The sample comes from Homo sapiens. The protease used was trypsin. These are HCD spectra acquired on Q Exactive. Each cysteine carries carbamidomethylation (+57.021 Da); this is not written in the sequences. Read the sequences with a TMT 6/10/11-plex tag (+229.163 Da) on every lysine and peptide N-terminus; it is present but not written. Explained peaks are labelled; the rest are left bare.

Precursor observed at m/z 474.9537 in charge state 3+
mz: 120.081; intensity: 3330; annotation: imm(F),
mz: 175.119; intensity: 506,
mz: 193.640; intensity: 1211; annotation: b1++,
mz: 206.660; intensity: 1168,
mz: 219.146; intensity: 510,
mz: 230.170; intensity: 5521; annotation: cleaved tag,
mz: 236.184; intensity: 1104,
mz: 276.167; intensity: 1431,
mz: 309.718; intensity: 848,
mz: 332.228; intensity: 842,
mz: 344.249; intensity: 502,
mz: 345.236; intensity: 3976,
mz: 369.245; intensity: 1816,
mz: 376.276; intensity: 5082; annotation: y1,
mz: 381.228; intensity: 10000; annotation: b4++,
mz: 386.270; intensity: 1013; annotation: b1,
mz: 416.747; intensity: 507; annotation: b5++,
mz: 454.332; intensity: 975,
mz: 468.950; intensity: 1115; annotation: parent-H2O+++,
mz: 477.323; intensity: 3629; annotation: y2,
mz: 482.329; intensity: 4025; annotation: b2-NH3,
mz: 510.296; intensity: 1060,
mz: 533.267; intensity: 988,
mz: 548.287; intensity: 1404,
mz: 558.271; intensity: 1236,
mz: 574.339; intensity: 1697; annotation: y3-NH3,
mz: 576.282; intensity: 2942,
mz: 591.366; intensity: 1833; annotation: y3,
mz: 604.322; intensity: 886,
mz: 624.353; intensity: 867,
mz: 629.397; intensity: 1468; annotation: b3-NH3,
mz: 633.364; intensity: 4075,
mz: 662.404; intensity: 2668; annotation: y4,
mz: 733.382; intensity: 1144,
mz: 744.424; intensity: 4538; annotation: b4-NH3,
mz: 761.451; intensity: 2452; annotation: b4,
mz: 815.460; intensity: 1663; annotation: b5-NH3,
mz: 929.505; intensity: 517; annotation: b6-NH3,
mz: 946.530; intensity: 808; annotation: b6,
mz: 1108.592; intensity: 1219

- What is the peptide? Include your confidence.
  RIFDANTK (confidence 99%)

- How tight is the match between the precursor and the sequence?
  The deviation from the calculated m/z of 474.9538 is -0.3 ppm.